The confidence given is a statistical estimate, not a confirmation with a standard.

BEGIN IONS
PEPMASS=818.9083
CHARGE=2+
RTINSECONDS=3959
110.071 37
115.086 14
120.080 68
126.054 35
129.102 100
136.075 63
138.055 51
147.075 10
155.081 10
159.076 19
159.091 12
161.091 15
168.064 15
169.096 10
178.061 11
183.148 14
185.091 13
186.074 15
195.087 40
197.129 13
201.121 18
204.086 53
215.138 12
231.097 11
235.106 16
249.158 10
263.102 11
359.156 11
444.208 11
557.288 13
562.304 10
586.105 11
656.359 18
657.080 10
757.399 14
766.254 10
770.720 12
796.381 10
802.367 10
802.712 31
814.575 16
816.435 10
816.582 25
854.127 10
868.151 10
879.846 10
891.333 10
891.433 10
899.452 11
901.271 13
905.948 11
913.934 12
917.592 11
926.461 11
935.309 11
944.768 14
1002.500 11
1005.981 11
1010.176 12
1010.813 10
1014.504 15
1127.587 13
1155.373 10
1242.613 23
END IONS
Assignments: 161.091 -> y2+; 444.208 -> b4+; 557.288 -> b5+; 656.359 -> b6+; 757.399 -> b7+; 1014.504 -> b9+; 1127.587 -> b10+; 1242.613 -> b11+; 120.080 -> Imm-F
Peptide call: AKEDIVTEQIDFSAA [0.99]
Precursor error: +1.7 ppm
Share of listed intensity explained: 16%
Backbone bonds with an ion: 8 of 14
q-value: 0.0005
From protein: PALM2-AKAP2 fusion protein (PALM2AKAP2, Q9Y2D5)
Precursor neutral mass: 1635.802 Da
Stretches of unproven order: A1-D4, E8-Q9, F12-S13

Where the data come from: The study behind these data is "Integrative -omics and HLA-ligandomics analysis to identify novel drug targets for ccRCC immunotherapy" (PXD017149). Taxonomy: Homo sapiens. Experimental condition: material: tumor tissue; clinical group: clear cell renal cell carcinoma; extract: HLA class II peptides (Tü39 and L243 immunoprecipitation). Was there a digestion step? No, the peptides were measured without protease treatment. Acquired on LTQ Orbitrap with HCD.